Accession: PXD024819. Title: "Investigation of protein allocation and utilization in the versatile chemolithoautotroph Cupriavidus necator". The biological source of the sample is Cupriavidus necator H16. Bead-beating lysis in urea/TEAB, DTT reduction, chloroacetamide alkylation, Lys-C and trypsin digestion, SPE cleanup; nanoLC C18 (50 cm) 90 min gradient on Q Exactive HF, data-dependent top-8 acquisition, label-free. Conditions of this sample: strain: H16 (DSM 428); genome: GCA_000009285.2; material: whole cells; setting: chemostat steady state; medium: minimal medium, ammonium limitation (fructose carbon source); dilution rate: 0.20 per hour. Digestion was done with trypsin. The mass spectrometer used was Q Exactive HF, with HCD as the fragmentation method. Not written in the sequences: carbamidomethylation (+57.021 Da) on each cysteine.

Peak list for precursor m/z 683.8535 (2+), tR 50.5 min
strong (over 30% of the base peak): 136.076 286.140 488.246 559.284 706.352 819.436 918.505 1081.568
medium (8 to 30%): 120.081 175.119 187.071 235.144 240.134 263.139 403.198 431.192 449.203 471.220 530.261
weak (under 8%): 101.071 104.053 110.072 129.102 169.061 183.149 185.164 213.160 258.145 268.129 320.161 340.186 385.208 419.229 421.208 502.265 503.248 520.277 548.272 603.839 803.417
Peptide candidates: {"EGVYVLFAPSER": "99%"}
Modified residues: none | Formula: C63H95N15O19 | Share of listed intensity explained: 92% | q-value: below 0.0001 | Measured neutral mass: 1365.692 Da | Order not shown by the fragments: E1-G2, P9-E11
Annotated peaks: 175.12 [y1 +R]; 488.25 [y4 +PSE]; 559.28 [y5 +A]; 706.35 [y6 +F]; 819.44 [y7 +L]; 918.51 [y8 +V]; 1081.57 [y9 +Y]; 187.07 [b2 +EG]; 286.14 [b3 +V]; 449.20 [b4 +Y]; 548.27 [b5 +V]; 471.22 [y4-17]; 169.06 [b2-18]; 268.13 [b3-18]; 431.19 [b4-18]; 530.26 [b5-18]; 258.15 [a3]; 421.21 [a4]; 520.28 [a5]; 185.16 [int(VL-28)]; 213.16 [int(VL)]; 235.14 [int(VY-28)]; 263.14 [int(VY)]; 320.16 [int(GVY)]; 403.20 [int(FAPS)]; 419.23 [int(GVYV)]; 120.08 [imm F]; 136.08 [imm Y]